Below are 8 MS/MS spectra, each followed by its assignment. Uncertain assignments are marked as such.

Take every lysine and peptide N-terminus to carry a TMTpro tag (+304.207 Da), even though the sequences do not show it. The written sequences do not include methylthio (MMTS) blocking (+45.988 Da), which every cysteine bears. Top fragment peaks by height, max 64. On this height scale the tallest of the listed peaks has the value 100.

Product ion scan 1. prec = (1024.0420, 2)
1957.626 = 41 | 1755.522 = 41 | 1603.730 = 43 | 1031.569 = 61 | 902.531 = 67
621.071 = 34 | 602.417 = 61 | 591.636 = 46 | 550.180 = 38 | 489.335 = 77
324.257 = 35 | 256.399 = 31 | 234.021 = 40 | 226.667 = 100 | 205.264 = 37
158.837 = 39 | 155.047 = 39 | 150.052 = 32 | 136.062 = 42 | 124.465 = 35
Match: ALINADELASDVAGAEAL
Posterior probability: 60%
Other possibilities: -
Assignments:
1957.626 = 41 <none> | 1755.522 = 41 <none> | 1603.730 = 43 <none> | 1031.569 = 61 <b7> | 902.531 = 67 <b6>
621.071 = 34 <none> | 602.417 = 61 <b3> | 591.636 = 46 <none> | 550.180 = 38 <none> | 489.335 = 77 <b2>
324.257 = 35 <none> | 256.399 = 31 <none> | 234.021 = 40 <none> | 226.667 = 100 <none> | 205.264 = 37 <none>
158.837 = 39 <none> | 155.047 = 39 <none> | 150.052 = 32 <none> | 136.062 = 42 <none> | 124.465 = 35 <none>

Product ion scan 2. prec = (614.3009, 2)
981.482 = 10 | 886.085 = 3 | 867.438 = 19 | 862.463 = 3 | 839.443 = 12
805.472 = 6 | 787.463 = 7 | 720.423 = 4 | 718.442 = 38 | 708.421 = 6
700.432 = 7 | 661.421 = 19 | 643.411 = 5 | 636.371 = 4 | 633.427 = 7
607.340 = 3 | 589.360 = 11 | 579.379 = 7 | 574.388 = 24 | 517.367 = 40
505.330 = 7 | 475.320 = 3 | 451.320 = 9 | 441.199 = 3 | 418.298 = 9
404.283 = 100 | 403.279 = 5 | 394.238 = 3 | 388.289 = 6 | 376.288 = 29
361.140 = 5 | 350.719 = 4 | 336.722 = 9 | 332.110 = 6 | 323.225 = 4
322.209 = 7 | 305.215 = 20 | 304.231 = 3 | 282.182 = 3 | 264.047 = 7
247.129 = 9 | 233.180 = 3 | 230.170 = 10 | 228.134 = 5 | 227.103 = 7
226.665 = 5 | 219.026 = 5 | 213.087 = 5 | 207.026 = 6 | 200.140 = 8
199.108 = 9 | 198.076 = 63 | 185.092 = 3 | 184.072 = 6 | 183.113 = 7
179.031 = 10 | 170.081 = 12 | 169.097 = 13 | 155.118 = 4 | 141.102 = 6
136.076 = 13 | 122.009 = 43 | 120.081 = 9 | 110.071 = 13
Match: VIGSGCNLD
Posterior probability: 99%
Other possibilities: -
Chemical formula: C44[13C]7H87N11[15N]2O17S2
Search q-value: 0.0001
Assignments:
981.482 = 10 <b7> | 886.085 = 3 <none> | 867.438 = 19 <b6> | 862.463 = 3 <none> | 839.443 = 12 <a6>
805.472 = 6 <none> | 787.463 = 7 <none> | 720.423 = 4 <none> | 718.442 = 38 <b5> | 708.421 = 6 <none>
700.432 = 7 <b5-H2O> | 661.421 = 19 <b4> | 643.411 = 5 <b4-H2O> | 636.371 = 4 <none> | 633.427 = 7 <a4>
607.340 = 3 <none> | 589.360 = 11 <none> | 579.379 = 7 <none> | 574.388 = 24 <b3> | 517.367 = 40 <b2>
505.330 = 7 <none> | 475.320 = 3 <none> | 451.320 = 9 <none> | 441.199 = 3 <none> | 418.298 = 9 <none>
404.283 = 100 <b1> | 403.279 = 5 <none> | 394.238 = 3 <none> | 388.289 = 6 <none> | 376.288 = 29 <a1>
361.140 = 5 <none> | 350.719 = 4 <none> | 336.722 = 9 <none> | 332.110 = 6 <none> | 323.225 = 4 <none>
322.209 = 7 <none> | 305.215 = 20 <whole tag> | 304.231 = 3 <none> | 282.182 = 3 <none> | 264.047 = 7 <none>
247.129 = 9 <y2> | 233.180 = 3 <none> | 230.170 = 10 <none> | 228.134 = 5 <none> | 227.103 = 7 <none>
226.665 = 5 <none> | 219.026 = 5 <none> | 213.087 = 5 <none> | 207.026 = 6 <none> | 200.140 = 8 <none>
199.108 = 9 <none> | 198.076 = 63 <none> | 185.092 = 3 <none> | 184.072 = 6 <none> | 183.113 = 7 <none>
179.031 = 10 <none> | 170.081 = 12 <none> | 169.097 = 13 <none> | 155.118 = 4 <none> | 141.102 = 6 <none>
136.076 = 13 <none> | 122.009 = 43 <none> | 120.081 = 9 <none> | 110.071 = 13 <none>

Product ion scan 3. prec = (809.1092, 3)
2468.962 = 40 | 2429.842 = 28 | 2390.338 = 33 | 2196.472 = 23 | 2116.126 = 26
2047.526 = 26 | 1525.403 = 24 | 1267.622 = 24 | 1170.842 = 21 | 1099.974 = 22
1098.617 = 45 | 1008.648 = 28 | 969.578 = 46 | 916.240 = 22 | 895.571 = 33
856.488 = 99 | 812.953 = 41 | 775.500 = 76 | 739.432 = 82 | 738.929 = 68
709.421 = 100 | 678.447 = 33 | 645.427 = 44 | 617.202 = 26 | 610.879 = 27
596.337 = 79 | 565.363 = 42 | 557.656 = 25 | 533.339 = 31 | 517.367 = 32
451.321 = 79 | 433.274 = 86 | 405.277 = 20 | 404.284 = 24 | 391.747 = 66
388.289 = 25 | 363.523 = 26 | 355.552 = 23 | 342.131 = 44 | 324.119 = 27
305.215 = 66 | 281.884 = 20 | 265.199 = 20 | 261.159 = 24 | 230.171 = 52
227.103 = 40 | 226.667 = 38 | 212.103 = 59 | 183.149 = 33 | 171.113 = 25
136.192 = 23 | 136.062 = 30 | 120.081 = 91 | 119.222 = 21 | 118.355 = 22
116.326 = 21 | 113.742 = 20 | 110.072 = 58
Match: QYLFLEPNPEDPLNK
Posterior probability: 99%
Other possibilities: -
Chemical formula: C100[13C]14H175N21[15N]4O32
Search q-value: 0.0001
Assignments:
2468.962 = 40 <none> | 2429.842 = 28 <none> | 2390.338 = 33 <none> | 2196.472 = 23 <none> | 2116.126 = 26 <none>
2047.526 = 26 <none> | 1525.403 = 24 <none> | 1267.622 = 24 <none> | 1170.842 = 21 <none> | 1099.974 = 22 <none>
1098.617 = 45 <b6> | 1008.648 = 28 <none> | 969.578 = 46 <b5> | 916.240 = 22 <none> | 895.571 = 33 <none>
856.488 = 99 <b4> | 812.953 = 41 <none> | 775.500 = 76 <y4> | 739.432 = 82 <none> | 738.929 = 68 <none>
709.421 = 100 <b3> | 678.447 = 33 <y3> | 645.427 = 44 <none> | 617.202 = 26 <none> | 610.879 = 27 <none>
596.337 = 79 <b2> | 565.363 = 42 <y2> | 557.656 = 25 <none> | 533.339 = 31 <none> | 517.367 = 32 <none>
451.321 = 79 <y1> | 433.274 = 86 <b1> | 405.277 = 20 <a1> | 404.284 = 24 <none> | 391.747 = 66 <none>
388.289 = 25 <none> | 363.523 = 26 <none> | 355.552 = 23 <none> | 342.131 = 44 <int. PED> | 324.119 = 27 <int. PED-H2O>
305.215 = 66 <whole tag> | 281.884 = 20 <none> | 265.199 = 20 <none> | 261.159 = 24 <none> | 230.171 = 52 <none>
227.103 = 40 <none> | 226.667 = 38 <none> | 212.103 = 59 <none> | 183.149 = 33 <none> | 171.113 = 25 <none>
136.192 = 23 <none> | 136.062 = 30 <none> | 120.081 = 91 <immonium F> | 119.222 = 21 <none> | 118.355 = 22 <none>
116.326 = 21 <none> | 113.742 = 20 <none> | 110.072 = 58 <none>

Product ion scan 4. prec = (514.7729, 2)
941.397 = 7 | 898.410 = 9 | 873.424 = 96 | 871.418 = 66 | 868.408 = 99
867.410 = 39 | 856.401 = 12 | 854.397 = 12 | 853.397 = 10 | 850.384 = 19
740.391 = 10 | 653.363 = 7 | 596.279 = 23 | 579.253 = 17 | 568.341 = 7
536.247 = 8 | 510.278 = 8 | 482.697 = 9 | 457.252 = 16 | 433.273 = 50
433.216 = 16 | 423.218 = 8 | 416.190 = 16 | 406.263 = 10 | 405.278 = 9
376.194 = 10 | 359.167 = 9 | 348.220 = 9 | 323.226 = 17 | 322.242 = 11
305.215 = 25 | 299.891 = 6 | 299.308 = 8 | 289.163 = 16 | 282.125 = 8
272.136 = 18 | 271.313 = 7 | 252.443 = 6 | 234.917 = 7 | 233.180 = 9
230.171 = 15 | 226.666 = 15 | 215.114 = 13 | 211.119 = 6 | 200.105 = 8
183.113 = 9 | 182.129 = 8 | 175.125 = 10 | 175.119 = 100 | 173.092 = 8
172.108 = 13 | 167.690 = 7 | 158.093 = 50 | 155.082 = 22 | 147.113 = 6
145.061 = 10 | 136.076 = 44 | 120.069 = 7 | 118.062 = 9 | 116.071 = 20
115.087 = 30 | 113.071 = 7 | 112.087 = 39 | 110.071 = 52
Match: QYGSGGR
Posterior probability: 98%
Other possibilities: -
Chemical formula: C37[13C]7H70N12[15N]2O14
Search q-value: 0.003
Assignments:
941.397 = 7 <none> | 898.410 = 9 <none> | 873.424 = 96 <none> | 871.418 = 66 <none> | 868.408 = 99 <none>
867.410 = 39 <none> | 856.401 = 12 <none> | 854.397 = 12 <none> | 853.397 = 10 <none> | 850.384 = 19 <none>
740.391 = 10 <b4> | 653.363 = 7 <b3> | 596.279 = 23 <y6> | 579.253 = 17 <y6-NH3> | 568.341 = 7 <a2>
536.247 = 8 <none> | 510.278 = 8 <none> | 482.697 = 9 <none> | 457.252 = 16 <none> | 433.273 = 50 <b1>
433.216 = 16 <y5> | 423.218 = 8 <none> | 416.190 = 16 <y5-NH3> | 406.263 = 10 <none> | 405.278 = 9 <a1>
376.194 = 10 <y4> | 359.167 = 9 <y4-NH3> | 348.220 = 9 <none> | 323.226 = 17 <none> | 322.242 = 11 <none>
305.215 = 25 <whole tag> | 299.891 = 6 <none> | 299.308 = 8 <none> | 289.163 = 16 <y3> | 282.125 = 8 <none>
272.136 = 18 <y3-NH3> | 271.313 = 7 <none> | 252.443 = 6 <none> | 234.917 = 7 <none> | 233.180 = 9 <none>
230.171 = 15 <none> | 226.666 = 15 <none> | 215.114 = 13 <y2-NH3> | 211.119 = 6 <none> | 200.105 = 8 <none>
183.113 = 9 <none> | 182.129 = 8 <none> | 175.125 = 10 <none> | 175.119 = 100 <y1> | 173.092 = 8 <none>
172.108 = 13 <none> | 167.690 = 7 <none> | 158.093 = 50 <y1-NH3> | 155.082 = 22 <none> | 147.113 = 6 <none>
145.061 = 10 <none> | 136.076 = 44 <immonium Y> | 120.069 = 7 <none> | 118.062 = 9 <none> | 116.071 = 20 <none>
115.087 = 30 <none> | 113.071 = 7 <none> | 112.087 = 39 <immonium R-NH3> | 110.071 = 52 <none>

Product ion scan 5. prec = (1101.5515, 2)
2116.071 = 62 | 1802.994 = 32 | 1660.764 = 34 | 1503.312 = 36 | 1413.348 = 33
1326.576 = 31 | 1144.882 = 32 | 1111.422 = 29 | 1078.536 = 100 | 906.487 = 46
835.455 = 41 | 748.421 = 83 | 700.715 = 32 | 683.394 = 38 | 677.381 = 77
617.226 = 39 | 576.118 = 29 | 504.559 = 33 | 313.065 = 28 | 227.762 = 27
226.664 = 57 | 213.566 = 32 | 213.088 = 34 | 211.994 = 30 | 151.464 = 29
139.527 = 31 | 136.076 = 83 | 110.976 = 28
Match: AVSDASAGDYGSAIETLVTA
Posterior probability: 90%
Other possibilities: -
Chemical formula: C88[13C]7H153N21[15N]2O36
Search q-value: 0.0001
Assignments:
2116.071 = 62 <none> | 1802.994 = 32 <none> | 1660.764 = 34 <none> | 1503.312 = 36 <none> | 1413.348 = 33 <none>
1326.576 = 31 <none> | 1144.882 = 32 <none> | 1111.422 = 29 <none> | 1078.536 = 100 <b9> | 906.487 = 46 <b7>
835.455 = 41 <b6> | 748.421 = 83 <b5> | 700.715 = 32 <none> | 683.394 = 38 <none> | 677.381 = 77 <b4>
617.226 = 39 <none> | 576.118 = 29 <none> | 504.559 = 33 <none> | 313.065 = 28 <none> | 227.762 = 27 <none>
226.664 = 57 <none> | 213.566 = 32 <none> | 213.088 = 34 <none> | 211.994 = 30 <none> | 151.464 = 29 <none>
139.527 = 31 <none> | 136.076 = 83 <immonium Y> | 110.976 = 28 <none>

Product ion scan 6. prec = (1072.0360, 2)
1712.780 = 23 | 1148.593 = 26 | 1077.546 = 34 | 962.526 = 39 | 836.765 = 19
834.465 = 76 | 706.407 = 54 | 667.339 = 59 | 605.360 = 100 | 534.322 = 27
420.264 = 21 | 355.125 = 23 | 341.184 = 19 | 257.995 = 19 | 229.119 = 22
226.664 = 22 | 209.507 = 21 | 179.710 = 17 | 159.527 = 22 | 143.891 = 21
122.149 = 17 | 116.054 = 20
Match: ATGATQQDANASSLLDIY
Posterior probability: 90%
Other possibilities: -
Chemical formula: C85[13C]7H148N22[15N]2O34
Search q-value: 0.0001
Assignments:
1712.780 = 23 <none> | 1148.593 = 26 <b9> | 1077.546 = 34 <b8> | 962.526 = 39 <b7> | 836.765 = 19 <none>
834.465 = 76 <b6> | 706.407 = 54 <b5> | 667.339 = 59 <none> | 605.360 = 100 <b4> | 534.322 = 27 <b3>
420.264 = 21 <none> | 355.125 = 23 <none> | 341.184 = 19 <none> | 257.995 = 19 <none> | 229.119 = 22 <int. LD>
226.664 = 22 <none> | 209.507 = 21 <none> | 179.710 = 17 <none> | 159.527 = 22 <none> | 143.891 = 21 <none>
122.149 = 17 <none> | 116.054 = 20 <none>

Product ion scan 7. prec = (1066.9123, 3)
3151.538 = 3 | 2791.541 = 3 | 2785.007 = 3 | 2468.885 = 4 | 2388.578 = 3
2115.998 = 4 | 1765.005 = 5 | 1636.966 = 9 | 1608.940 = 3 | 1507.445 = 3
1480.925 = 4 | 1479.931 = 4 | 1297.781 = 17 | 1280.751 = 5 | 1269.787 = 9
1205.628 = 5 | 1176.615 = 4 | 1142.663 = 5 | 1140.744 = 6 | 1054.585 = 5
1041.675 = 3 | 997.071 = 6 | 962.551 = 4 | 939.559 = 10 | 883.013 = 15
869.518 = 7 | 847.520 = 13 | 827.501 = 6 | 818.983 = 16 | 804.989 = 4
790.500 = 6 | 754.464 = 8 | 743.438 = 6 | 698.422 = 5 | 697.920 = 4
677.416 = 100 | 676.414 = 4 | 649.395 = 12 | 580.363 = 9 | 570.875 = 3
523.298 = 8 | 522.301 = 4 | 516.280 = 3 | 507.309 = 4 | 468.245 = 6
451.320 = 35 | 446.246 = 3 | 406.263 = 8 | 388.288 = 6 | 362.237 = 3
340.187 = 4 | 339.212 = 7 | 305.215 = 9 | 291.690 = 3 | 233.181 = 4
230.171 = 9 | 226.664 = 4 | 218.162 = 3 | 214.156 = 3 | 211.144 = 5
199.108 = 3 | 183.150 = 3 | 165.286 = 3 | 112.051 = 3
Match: TTPRPVIVEPLEQLDDEDGLPEK
Posterior probability: 99%
Other possibilities: -
Chemical formula: C129[13C]14H234N30[15N]4O47
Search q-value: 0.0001
Assignments:
3151.538 = 3 <none> | 2791.541 = 3 <none> | 2785.007 = 3 <none> | 2468.885 = 4 <none> | 2388.578 = 3 <none>
2115.998 = 4 <none> | 1765.005 = 5 <b13> | 1636.966 = 9 <b12> | 1608.940 = 3 <none> | 1507.445 = 3 <none>
1480.925 = 4 <none> | 1479.931 = 4 <none> | 1297.781 = 17 <b9> | 1280.751 = 5 <b9-NH3> | 1269.787 = 9 <a9>
1205.628 = 5 <none> | 1176.615 = 4 <b18^2> | 1142.663 = 5 <none> | 1140.744 = 6 <none> | 1054.585 = 5 <b16^2>
1041.675 = 3 <none> | 997.071 = 6 <b15^2> | 962.551 = 4 <y6> | 939.559 = 10 <b14^2> | 883.013 = 15 <b13^2>
869.518 = 7 <none> | 847.520 = 13 <y5> | 827.501 = 6 <none> | 818.983 = 16 <b12^2> | 804.989 = 4 <none>
790.500 = 6 <y4> | 754.464 = 8 <b11^2> | 743.438 = 6 <b4-NH3> | 698.422 = 5 <b10^2 13C> | 697.920 = 4 <b10^2>
677.416 = 100 <y3> | 676.414 = 4 <none> | 649.395 = 12 <b9^2> | 580.363 = 9 <y2> | 570.875 = 3 <none>
523.298 = 8 <none> | 522.301 = 4 <none> | 516.280 = 3 <none> | 507.309 = 4 <b2> | 468.245 = 6 <int. PLEQ>
451.320 = 35 <y1> | 446.246 = 3 <none> | 406.263 = 8 <b1> | 388.288 = 6 <none> | 362.237 = 3 <none>
340.187 = 4 <int. EPL> | 339.212 = 7 <y3^2> | 305.215 = 9 <whole tag> | 291.690 = 3 <none> | 233.181 = 4 <none>
230.171 = 9 <none> | 226.664 = 4 <none> | 218.162 = 3 <none> | 214.156 = 3 <none> | 211.144 = 5 <int. PL>
199.108 = 3 <int. TP> | 183.150 = 3 <int. PL-CO> | 165.286 = 3 <none> | 112.051 = 3 <none>

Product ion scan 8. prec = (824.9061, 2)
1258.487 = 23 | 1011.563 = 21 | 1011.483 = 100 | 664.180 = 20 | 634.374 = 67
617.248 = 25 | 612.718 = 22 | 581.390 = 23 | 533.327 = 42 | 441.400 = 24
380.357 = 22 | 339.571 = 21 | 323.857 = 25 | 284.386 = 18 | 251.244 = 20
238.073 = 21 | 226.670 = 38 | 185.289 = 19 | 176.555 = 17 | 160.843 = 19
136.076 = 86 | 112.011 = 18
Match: LDTLCDLYETL
Posterior probability: 45%
Other possibilities: -
Assignments:
1258.487 = 23 <none> | 1011.563 = 21 <none> | 1011.483 = 100 <b6> | 664.180 = 20 <none> | 634.374 = 67 <b3>
617.248 = 25 <none> | 612.718 = 22 <none> | 581.390 = 23 <none> | 533.327 = 42 <b2> | 441.400 = 24 <none>
380.357 = 22 <none> | 339.571 = 21 <none> | 323.857 = 25 <none> | 284.386 = 18 <none> | 251.244 = 20 <none>
238.073 = 21 <none> | 226.670 = 38 <none> | 185.289 = 19 <none> | 176.555 = 17 <none> | 160.843 = 19 <none>
136.076 = 86 <immonium Y> | 112.011 = 18 <none>

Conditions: Taxon: Homo sapiens. Peptides were produced with trypsin as the protease. Setup: Orbitrap Exploris 480, HCD.